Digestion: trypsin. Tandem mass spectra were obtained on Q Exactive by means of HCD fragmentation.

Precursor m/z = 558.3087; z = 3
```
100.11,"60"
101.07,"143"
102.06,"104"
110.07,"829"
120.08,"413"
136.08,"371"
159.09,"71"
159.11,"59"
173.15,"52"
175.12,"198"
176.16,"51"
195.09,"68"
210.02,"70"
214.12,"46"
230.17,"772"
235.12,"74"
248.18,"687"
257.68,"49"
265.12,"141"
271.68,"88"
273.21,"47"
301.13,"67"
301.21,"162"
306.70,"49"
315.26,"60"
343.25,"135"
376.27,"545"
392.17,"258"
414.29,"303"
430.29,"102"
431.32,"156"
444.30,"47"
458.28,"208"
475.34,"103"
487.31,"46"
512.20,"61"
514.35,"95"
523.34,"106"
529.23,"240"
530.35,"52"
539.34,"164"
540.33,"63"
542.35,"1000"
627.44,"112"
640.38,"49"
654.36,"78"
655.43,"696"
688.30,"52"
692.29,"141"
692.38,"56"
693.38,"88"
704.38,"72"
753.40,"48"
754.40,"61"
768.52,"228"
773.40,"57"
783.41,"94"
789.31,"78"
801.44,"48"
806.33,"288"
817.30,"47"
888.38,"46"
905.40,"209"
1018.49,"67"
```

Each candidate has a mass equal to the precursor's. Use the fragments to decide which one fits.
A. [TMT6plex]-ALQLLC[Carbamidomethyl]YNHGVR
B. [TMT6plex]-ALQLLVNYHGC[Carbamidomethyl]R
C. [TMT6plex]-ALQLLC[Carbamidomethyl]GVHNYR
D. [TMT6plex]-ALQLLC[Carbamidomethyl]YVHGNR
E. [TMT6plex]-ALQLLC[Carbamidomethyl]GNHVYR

Answer: B
Per candidate, the matched b and y ions number 8 for A, 13 for B, 8 for C, 8 for D and 8 for E.

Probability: 99%
Marked peaks:
- 101.07: Q immonium
- 110.07: H immonium
- 136.08: Y immonium
- 175.12: y1+
- 195.09: HG internal
- 214.12: VN internal
- 230.17: intact tag
- 265.12: y4++
- 273.21: a1+
- 301.13: YH internal
- 301.21: b1+
- 392.17: y3+
- 414.29: b2+
- 512.20: y4-NH3+
- 514.35: a3+
- 529.23: y4+
- 542.35: b3+
- 627.44: a4+
- 655.43: b4+
- 692.29: y5+
- 768.52: b5+
- 789.31: y6-NH3+
- 806.33: y6+
- 888.38: y7-NH3+
- 905.40: y7+
- 1018.49: y8+